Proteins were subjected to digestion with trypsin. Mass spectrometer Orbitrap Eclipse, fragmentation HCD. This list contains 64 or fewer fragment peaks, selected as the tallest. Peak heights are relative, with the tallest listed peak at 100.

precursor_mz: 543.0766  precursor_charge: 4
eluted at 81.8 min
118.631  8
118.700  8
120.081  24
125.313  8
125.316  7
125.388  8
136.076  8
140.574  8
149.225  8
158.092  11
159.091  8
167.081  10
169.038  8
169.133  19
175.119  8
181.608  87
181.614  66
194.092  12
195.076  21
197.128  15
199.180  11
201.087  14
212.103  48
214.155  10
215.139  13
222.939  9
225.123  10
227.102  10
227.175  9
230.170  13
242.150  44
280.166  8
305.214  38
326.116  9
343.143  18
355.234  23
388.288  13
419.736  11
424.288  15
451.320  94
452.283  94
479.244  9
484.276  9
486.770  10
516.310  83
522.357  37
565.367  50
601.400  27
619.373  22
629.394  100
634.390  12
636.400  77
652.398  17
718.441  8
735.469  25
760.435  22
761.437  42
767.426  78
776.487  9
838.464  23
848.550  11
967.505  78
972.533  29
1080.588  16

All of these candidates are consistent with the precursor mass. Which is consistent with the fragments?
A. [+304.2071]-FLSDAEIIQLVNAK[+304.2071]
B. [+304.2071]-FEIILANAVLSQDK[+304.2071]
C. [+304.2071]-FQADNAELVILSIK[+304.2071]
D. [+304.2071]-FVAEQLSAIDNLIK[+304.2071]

Best fit: A
b and y ions that find a matching peak: 12 for A, 2 for B, 2 for C and 2 for D.

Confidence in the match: 99%
Interpreted peaks: 120.081: imm F; 199.180: int II-CO; 201.087: int AE; 214.155: int IQ-CO; 227.175: int II; 242.150: int IQ; 305.214: tag ion; 355.234: int IIQ; 424.288: a1+; 451.320: y1+; 452.283: b1+; 484.276: int EIIQ; 522.357: y2+; 565.367: b2+; 619.373: y3-NH3+; 634.390: b3-H2O+; 636.400: y3+; 652.398: b3+; 718.441: y4-NH3+; 735.469: y4+; 767.426: b4+; 838.464: b5+; 848.550: y5+; 967.505: b6+; 1080.588: b7+